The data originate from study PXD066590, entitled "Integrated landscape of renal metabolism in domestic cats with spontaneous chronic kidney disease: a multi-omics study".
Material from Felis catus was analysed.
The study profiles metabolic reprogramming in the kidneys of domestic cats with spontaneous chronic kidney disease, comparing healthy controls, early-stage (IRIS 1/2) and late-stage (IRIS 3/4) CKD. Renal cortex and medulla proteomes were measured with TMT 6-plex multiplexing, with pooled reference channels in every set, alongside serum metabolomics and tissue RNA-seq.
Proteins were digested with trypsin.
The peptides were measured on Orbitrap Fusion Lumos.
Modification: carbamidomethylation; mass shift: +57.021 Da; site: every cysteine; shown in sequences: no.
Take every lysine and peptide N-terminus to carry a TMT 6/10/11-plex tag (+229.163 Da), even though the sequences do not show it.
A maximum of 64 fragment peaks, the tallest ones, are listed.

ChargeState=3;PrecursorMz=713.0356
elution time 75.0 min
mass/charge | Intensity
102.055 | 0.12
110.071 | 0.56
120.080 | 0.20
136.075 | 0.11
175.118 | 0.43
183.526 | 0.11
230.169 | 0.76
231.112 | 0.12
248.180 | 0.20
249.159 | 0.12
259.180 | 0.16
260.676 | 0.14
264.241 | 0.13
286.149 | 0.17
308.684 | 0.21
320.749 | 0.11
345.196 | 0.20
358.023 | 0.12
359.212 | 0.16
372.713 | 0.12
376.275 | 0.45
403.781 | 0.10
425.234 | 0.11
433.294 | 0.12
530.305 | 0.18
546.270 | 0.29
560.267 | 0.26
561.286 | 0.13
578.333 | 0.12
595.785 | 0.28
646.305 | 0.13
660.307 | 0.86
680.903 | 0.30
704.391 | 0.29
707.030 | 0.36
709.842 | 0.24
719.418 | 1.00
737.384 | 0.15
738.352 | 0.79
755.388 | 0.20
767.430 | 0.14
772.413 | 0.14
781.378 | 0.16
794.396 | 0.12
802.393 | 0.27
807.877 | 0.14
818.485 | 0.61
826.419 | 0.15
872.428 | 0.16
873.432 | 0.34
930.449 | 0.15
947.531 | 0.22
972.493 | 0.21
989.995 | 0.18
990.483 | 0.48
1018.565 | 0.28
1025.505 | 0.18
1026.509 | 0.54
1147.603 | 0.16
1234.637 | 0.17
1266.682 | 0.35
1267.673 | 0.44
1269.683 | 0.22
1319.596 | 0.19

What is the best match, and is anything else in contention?
1. EREQMSEAEVGIFVQR [very high, 99%]

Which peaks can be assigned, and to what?
719.418 = y6; 660.307 = b9^2; 738.352 = b11^2; 230.169 = cleaved tag; 818.485 = y7; 990.483 = b6; 175.118 = y1; 707.030 = prec-H2O^3; 595.785 = b8^2; 1018.565 = y9; 560.267 = b7^2; 709.842 = b10^2; 947.531 = y8; 120.080 = immonium F; 755.388 = b4-NH3; 1319.596 = b9; 286.149 = y2-NH3; 1234.637 = y11; 359.212 = b1; 1147.603 = y10; 772.413 = b4; 102.055 = immonium E

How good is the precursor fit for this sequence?
theoretical_mz=713.0352; error=+0.6 ppm.

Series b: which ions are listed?
b1, b4, b6, b7, b8, b9, b10 and b11.

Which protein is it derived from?
Enoyl-CoA hydratase domain containing 2 (ECHDC2, A0ABI7ZC36), residues 102 to 117.